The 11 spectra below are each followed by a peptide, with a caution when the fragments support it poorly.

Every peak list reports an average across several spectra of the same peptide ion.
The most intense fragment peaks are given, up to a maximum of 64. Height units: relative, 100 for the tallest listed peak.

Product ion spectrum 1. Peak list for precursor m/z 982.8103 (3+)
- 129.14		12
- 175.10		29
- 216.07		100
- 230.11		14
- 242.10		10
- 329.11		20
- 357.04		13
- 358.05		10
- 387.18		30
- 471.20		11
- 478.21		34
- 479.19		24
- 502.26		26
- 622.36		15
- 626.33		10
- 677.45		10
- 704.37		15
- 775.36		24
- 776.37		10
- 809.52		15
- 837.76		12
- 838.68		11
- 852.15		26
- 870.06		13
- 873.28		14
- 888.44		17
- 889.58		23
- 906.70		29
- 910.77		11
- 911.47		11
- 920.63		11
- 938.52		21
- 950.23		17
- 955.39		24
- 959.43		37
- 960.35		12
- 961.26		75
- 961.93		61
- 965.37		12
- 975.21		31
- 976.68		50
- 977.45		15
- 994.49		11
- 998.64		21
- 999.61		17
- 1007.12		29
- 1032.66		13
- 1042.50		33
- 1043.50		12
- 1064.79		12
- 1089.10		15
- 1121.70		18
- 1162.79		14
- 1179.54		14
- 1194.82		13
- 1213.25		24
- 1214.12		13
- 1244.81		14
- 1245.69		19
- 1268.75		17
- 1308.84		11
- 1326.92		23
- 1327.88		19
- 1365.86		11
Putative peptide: SQIQ[Deamidated]TFLDHHGGPGVQHM[Oxidation]ALASDDVLR 0.55; or SQIQTFLDHHGGPGVQ[Deamidated]HM[Oxidation]ALASDDVLR 0.45
Annotated peaks (top candidate): 175.10: y1; 387.18: y3; 502.26: y4; 704.37: y6; 775.36: y7; 888.44: y8; 959.43: y9; 622.36: y11²⁺; 870.06: y17²⁺; 938.52: y18²⁺; 1007.12: y19²⁺; 1064.79: y20²⁺; 1194.82: y22²⁺; 216.07: b2; 329.11: b3; 994.49: b18²⁺; 976.68: p-H2O³⁺; 776.37: y7+i; 960.35: y9+i

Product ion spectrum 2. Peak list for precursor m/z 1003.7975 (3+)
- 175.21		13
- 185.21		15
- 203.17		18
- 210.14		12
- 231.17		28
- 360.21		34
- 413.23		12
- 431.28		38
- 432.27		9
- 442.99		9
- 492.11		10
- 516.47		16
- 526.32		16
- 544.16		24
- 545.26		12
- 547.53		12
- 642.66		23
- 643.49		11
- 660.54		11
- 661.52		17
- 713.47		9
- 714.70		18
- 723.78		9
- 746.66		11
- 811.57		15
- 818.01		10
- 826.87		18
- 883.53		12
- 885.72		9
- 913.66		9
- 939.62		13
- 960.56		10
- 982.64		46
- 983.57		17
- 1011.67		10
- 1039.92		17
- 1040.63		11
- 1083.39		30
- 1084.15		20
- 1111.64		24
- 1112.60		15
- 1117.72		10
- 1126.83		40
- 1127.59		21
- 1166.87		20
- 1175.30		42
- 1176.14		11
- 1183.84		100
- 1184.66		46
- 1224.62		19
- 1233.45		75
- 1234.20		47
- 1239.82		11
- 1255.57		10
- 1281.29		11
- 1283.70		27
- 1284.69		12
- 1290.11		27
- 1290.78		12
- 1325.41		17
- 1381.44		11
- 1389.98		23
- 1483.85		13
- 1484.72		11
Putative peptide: TEEALVNSSGGN[Deamidated]QTHSLGDEPSHNTSLAR 0.45; or TEEALVNSSGGNQ[Deamidated]THSLGDEPSHNTSLAR 0.35; or TEEALVNSSGGNQTHSLGDEPSHN[Deamidated]TSLAR 0.15
Annotated peaks (top candidate): 175.21: y1; 547.53: y5; 661.52: y6; 982.64: y9; 492.11: y9²⁺; 1111.64: y10; 1283.70: y12; 642.66: y12²⁺; 1483.85: y14; 1011.67: y19²⁺; 1039.92: y20²⁺; 1126.83: y22²⁺; 1183.84: y23²⁺; 1233.45: y24²⁺; 1290.11: y25²⁺; 231.17: b2; 360.21: b3; 431.28: b4; 1175.30: b23²⁺; 1224.62: y24-H2O²⁺; 1281.29: y25-H2O²⁺; 413.23: b4-H2O; 526.32: b5-H2O; 883.53: b18-H2O²⁺; 203.17: a2; 960.56: a10; 432.27: b4+i; 983.57: y9+i; 1112.60: y10+i; 1284.69: y12+i; 1484.72: y14+i

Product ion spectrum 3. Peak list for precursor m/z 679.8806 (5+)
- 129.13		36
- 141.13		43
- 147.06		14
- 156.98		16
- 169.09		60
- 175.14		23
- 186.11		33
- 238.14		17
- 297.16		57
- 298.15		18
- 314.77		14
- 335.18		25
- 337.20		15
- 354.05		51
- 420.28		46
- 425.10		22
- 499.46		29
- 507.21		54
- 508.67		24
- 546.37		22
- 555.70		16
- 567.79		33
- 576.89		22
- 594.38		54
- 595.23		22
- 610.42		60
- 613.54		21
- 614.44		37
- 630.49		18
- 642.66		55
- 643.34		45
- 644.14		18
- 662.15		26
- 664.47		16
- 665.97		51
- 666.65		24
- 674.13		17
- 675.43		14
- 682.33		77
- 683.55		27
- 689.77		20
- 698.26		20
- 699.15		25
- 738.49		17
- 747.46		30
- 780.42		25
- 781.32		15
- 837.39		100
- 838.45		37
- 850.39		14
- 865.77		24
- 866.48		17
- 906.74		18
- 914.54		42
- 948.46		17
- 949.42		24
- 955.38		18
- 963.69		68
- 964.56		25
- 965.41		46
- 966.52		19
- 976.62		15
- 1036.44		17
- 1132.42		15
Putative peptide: T[Phospho]NSQGHGHGHPHPS[Phospho]PPAS[Phospho]PAAPAQGVSSSASSR 0.45; or TNS[Phospho]QGHGHGHPHPS[Phospho]PPAS[Phospho]PAAPAQGVSSSASSR 0.20; or T[Phospho]NS[Phospho]QGHGHGHPHPSPPAS[Phospho]PAAPAQGVSSSASSR 0.15; or T[Phospho]NS[Phospho]QGHGHGHPHPS[Phospho]PPASPAAPAQGVSSSASSR 0.10
Annotated peaks (top candidate): 175.14: y1; 420.28: y4; 507.21: y5; 594.38: y6; 780.42: y8; 837.39: y9; 965.41: y10; 1036.44: y11; 948.46: y10-NH3; 747.46: b14-H3PO4²⁺; 963.69: b18-H3PO4²⁺ or b28³⁺; 595.23: y6+i; 781.32: y8+i; 838.45: y9+i; 966.52: y10+i

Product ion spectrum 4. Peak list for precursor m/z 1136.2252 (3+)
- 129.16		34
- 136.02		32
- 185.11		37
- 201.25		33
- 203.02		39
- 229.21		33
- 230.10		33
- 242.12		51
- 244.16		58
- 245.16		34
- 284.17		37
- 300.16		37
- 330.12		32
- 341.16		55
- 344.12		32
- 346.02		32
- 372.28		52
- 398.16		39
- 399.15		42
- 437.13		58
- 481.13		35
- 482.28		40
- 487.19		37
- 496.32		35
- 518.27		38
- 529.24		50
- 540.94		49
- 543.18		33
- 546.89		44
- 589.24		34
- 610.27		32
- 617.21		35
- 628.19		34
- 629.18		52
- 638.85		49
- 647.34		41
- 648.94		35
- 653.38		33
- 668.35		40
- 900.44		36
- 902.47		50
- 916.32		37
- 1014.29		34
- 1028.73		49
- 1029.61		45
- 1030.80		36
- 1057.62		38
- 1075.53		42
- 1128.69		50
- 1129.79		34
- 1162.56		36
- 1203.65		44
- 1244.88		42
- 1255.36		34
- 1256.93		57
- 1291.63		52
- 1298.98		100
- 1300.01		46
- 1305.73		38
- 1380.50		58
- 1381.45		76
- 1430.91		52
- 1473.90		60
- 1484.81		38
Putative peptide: TEDN[Deamidated]SVYSADYVMVSASLGVLQ[Deamidated]SDLIQFKPK 0.70; or TEDN[Deamidated]SVYSADYVMVSASLGVLQSDLIQ[Deamidated]FKPK 0.20
Annotated peaks (top candidate): 244.16: y2; 372.28: y3; 1075.53: y9; 916.32: y17²⁺; 1162.56: y21²⁺; 346.02: b3; 129.16: y1-H2O; 203.02: a2; 647.34: y5 or b6; 1380.50: b26²⁺ or y25²⁺; 1473.90: y13 or y27²⁺; 136.02: immonium Y

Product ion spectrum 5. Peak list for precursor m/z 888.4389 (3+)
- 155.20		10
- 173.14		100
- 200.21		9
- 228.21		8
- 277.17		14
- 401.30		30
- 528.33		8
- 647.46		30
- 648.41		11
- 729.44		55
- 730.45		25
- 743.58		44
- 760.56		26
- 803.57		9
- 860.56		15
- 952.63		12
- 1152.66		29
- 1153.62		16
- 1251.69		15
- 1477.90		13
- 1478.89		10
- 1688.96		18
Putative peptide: TVEALM[Oxidation]EGKPNPEVDNYLLFDPR 0.90
Modified residues: oxidation on M6
Chemical formula: C118H183N29O39S
Monoisotopic mass: 2662.2949 Da
Bonds covered: 7 of 22
Annotated peaks: 647.46: y5; 760.56: y6; 1152.66: y9; 1251.69: y10; 1477.90: y12; 1688.96: y14; 401.30: b4; 952.63: b17²⁺; 743.58: y6-NH3; 173.14: a2; 648.41: y5+i; 1153.62: y9+i; 1478.89: y12+i

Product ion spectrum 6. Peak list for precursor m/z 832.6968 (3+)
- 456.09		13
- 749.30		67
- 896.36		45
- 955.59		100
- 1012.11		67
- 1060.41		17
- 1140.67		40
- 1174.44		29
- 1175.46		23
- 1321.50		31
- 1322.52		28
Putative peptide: SEEQIDEDTKFDYFMSPSEAK 0.90
Modified residues: none
Chemical formula: C108H158N24O42S
Monoisotopic mass: 2495.0686 Da
Bonds covered: 7 of 20
Annotated peaks: 749.30: y7; 896.36: y8; 1174.44: y10; 1321.50: y11; 955.59: y16²⁺; 1012.11: y17²⁺; 1140.67: y19²⁺; 456.09: b4-H2O

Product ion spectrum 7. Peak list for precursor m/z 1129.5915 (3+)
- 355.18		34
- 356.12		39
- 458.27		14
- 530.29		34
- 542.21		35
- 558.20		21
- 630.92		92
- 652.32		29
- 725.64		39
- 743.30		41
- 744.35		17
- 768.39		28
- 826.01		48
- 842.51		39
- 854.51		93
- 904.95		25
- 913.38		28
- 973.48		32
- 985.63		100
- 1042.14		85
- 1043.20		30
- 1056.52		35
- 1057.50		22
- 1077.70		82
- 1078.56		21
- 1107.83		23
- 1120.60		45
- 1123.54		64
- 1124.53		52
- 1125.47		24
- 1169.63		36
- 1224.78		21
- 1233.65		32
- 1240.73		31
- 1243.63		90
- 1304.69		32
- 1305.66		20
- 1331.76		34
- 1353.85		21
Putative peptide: STRPEGDLGPLHAFTAGVYIALM[Oxidation]MAQIEILR 0.75; or STRPEGDLGPLHAFTAGVYIALMM[Oxidation]AQIEILR 0.20
Annotated peaks (top candidate): 530.29: y4; 842.51: y7; 973.48: y8; 1120.60: y9; 1233.65: y10; 1304.69: y11; 904.95: y16²⁺; 743.30: b7; 913.38: b9; 1123.54: b11; 630.92: b12²⁺; 1331.76: b13; 826.01: b16²⁺; 854.51: b17²⁺; 985.63: b19²⁺; 1042.14: b20²⁺; 1077.70: b21²⁺; 1243.63: b12-NH3; 744.35: b7+i; 1124.53: b11+i; 1305.66: y11+i

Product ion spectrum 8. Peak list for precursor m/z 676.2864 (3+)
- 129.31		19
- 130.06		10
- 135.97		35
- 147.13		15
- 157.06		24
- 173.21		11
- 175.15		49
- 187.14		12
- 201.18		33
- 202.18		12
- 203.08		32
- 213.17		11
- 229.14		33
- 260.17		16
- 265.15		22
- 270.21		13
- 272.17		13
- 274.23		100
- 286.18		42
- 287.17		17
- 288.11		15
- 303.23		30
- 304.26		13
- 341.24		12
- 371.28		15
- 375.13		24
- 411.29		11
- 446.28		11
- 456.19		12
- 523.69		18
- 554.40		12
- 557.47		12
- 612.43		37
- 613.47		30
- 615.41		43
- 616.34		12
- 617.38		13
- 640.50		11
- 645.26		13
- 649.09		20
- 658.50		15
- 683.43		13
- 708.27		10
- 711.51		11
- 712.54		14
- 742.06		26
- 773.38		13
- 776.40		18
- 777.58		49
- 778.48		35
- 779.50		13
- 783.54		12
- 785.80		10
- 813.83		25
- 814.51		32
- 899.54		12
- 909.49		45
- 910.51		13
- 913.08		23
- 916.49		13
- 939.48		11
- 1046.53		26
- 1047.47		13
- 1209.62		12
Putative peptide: SN[Deamidated]GDVAADSYHMYPEDVR 0.99
Modified residues: deamidation on N2
Chemical formula: C85H123N23O33S
Monoisotopic mass: 2025.8374 Da
Bonds covered: 12 of 17
Annotated peaks: 175.15: y1; 274.23: y2; 615.41: y5; 909.49: y7; 1046.53: y8; 1209.62: y9; 649.09: y10²⁺; 742.06: y12²⁺; 777.58: y13²⁺; 913.08: y16²⁺; 203.08: b2; 260.17: b3; 375.13: b4; 371.28: y3-H2O; 456.19: b5-H2O; 446.28: a5; 135.97: immonium Y; 910.51: y7+i; 1047.47: y8+i

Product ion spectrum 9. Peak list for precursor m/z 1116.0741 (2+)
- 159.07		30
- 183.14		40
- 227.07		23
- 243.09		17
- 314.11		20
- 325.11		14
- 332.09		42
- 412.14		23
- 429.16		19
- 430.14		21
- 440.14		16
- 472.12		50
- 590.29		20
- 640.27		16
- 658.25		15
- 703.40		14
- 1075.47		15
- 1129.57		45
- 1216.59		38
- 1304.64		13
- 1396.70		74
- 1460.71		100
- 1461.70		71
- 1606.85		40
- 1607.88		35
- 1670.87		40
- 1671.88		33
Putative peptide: SIMASAPIPM[Oxidation]SPLESLASSAVR 0.90
Modified residues: oxidation on M10
Chemical formula: C95H163N25O32S2
Monoisotopic mass: 2230.1337 Da
Bonds covered: 8 of 21
Annotated peaks: 590.29: y6; 703.40: y7; 1129.57: y11; 1216.59: y12; 1460.71: y14; 1670.87: y16; 332.09: b3; 658.25: b7; 183.14: b2-H2O; 314.11: b3-H2O; 472.12: b5-H2O; 640.27: b7-H2O; 1461.70: y14+i; 1671.88: y16+i

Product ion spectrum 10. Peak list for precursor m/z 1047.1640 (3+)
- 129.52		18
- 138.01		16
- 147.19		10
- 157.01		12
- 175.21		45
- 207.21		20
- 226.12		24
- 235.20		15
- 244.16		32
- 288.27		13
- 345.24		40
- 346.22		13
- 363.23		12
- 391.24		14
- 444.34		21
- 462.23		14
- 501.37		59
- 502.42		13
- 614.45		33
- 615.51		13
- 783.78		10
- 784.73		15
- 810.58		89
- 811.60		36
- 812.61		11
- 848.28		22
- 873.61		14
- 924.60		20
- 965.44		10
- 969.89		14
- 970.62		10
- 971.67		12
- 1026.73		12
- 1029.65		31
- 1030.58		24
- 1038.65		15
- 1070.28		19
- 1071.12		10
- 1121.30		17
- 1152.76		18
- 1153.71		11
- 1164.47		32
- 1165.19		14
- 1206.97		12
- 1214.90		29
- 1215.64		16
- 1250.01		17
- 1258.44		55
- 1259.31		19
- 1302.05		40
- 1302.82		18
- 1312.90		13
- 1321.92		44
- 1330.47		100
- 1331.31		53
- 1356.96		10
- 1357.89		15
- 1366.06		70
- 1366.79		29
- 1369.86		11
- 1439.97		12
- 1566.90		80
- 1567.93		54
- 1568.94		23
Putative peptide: SSSFAGSSTSTSNNEKPTSEN[Deamidated]NNPVLGVGLR 0.45; or SSSFAGSSTSTSNN[Deamidated]EKPTSENNNPVLGVGLR 0.30; or SSSFAGSSTSTSN[Deamidated]NEKPTSENNNPVLGVGLR 0.15
Annotated peaks (top candidate): 175.21: y1; 288.27: y2; 345.24: y3; 444.34: y4; 501.37: y5; 614.45: y6; 810.58: y8; 924.60: y9; 1038.65: y10; 1153.71: y11; 1369.86: y13; 784.73: y15²⁺; 969.89: y18²⁺; 1121.30: y21²⁺; 1164.47: y22²⁺; 1258.44: y24²⁺; 1302.05: y25²⁺; 1330.47: y26²⁺; 1366.06: y27²⁺; 1439.97: y28²⁺; 244.16: b3-H2O; 391.24: b4-H2O; 462.23: b5-H2O; 147.19: a2; 157.01: b2-H2O or y1-H2O; 502.42: y5+i; 615.51: y6+i; 811.60: y8+i

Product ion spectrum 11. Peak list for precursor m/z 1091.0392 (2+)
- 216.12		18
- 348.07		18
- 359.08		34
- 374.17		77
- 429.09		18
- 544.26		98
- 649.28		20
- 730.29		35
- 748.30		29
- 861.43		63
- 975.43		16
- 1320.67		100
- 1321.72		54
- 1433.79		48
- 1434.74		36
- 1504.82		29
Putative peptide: SGC[Carbamidomethyl]EGVSAINTIMSVMGINLK 0.90
Modified residues: carbamidomethylation on C3
Chemical formula: C90H157N25O31S3
Monoisotopic mass: 2180.0639 Da
Bonds covered: 6 of 20
Annotated peaks: 374.17: y3; 544.26: y5; 1320.67: y12; 1433.79: y13; 1504.82: y14; 748.30: b8; 975.43: b10; 730.29: b8-H2O; 649.28: a7; 861.43: b9 or y8; 1321.72: y12+i; 1434.74: y13+i

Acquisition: The analysed material came from Zea mays. For these spectra the fragmentation method was HCD. Low-resolution MS/MS; allow 0.5 m/z on fragment masses.